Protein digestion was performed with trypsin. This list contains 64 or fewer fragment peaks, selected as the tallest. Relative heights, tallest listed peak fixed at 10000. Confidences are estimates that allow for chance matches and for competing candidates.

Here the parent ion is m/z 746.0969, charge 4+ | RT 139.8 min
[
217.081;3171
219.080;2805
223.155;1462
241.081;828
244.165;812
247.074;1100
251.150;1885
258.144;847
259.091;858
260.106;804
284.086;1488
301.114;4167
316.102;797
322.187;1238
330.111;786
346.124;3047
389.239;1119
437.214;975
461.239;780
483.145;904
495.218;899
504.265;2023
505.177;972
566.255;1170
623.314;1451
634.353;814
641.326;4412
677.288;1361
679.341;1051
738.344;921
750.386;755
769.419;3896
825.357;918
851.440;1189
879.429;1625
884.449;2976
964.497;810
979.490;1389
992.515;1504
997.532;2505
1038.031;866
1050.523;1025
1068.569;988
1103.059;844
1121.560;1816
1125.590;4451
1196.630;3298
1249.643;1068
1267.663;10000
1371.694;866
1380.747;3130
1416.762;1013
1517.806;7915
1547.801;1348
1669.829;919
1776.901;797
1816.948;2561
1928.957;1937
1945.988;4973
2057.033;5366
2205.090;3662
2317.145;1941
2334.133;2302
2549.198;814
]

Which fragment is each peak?
389.239 is y3 +LEK; 504.265 is y4 +D; 641.326 is y5 +H; 769.419 is y6 +K; 884.449 is y7 +D; 997.532 is y8 +I; 1068.569 is y9 +A; 1125.590 is y10 +G; 1196.630 is y11 +A; 1267.663 is y12 +A; 1380.747 is y13 +I; 1517.806 is y14 +H; 1816.948 is y17 +DAI; 1945.988 is y18 +E; 2205.090 is y20 +MQ; 1103.059 is y20 2+; 2334.133 is y21 +E; 301.114 is b3 +NAD; 258.144 is y2-H2O; 623.314 is y5-H2O; 1249.643 is y12-H2O; 1928.957 is y18-NH3; 964.497 is y18-H2O 2+; 2057.033 is y19-NH3; 284.086 is b3-NH3; 217.081 is SE internal; 219.080 is MS internal; 223.155 is IH-CO internal; 241.081 is EE-H2O internal; 247.074 is DM internal; 251.150 is IH internal; 259.091 is EE internal; 260.106 is MQ internal; 322.187 is AIH internal; 346.124 is SEE internal; 437.214 is DAIH internal; 495.218 is HDLE internal

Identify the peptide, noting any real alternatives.
NADMSEEMQEDAIHIAAGAIDKHDLEK [0.99]

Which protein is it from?
Dynein light chain (DLC, Q94758), residues 10 to 36.